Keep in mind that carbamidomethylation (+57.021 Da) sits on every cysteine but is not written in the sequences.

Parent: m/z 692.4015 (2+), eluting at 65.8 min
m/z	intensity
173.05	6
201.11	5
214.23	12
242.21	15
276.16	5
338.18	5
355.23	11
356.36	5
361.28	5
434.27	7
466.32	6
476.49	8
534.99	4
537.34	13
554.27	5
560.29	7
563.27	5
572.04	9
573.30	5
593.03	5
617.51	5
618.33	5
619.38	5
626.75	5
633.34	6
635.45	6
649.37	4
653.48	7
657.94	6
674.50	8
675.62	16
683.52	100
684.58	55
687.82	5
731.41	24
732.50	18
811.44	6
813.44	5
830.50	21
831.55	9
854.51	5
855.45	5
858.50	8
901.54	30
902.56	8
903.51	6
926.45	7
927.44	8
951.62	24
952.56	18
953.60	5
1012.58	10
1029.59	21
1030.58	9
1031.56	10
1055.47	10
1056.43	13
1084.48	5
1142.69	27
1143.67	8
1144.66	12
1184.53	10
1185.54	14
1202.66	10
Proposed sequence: QLLQAVNQQLTK - 0.99
Theoretical neutral mass: 1382.7882 Da
Error: +0.2 ppm
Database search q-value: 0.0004
From protein: Kinectin (KTN1, Q86UP2)
Species: Homo sapiens
Neutral mass: 1382.788 Da
Peptide ends: one end was not made by the enzyme
Peak identities: 214.23 is a2; 242.21 is b2; 338.18 is b3-NH3; 355.23 is b3; 361.28 is y3; 466.32 is b4-NH3; 537.34 is b5-NH3; 554.27 is b5; 572.04 is y10^2; 617.51 is y5; 635.45 is b6-H2O; 653.48 is b6; 683.52 is precursor-H2O^2; 731.41 is y6; 813.44 is y7-NH3; 830.50 is y7; 831.55 is y7 isotope; 901.54 is y8; 902.56 is y8 isotope; 1012.58 is y9-NH3; 1029.59 is y9; 1030.58 is y9 isotope; 1142.69 is y10; 1143.67 is y10 isotope

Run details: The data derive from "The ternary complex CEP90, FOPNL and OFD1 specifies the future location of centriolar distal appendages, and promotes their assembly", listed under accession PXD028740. Material from Homo sapiens was analysed. The enzyme used for digestion was trypsin. Acquired on Orbitrap Fusion with CID. Fragments were measured at unit resolution, so match them within 0.5 m/z.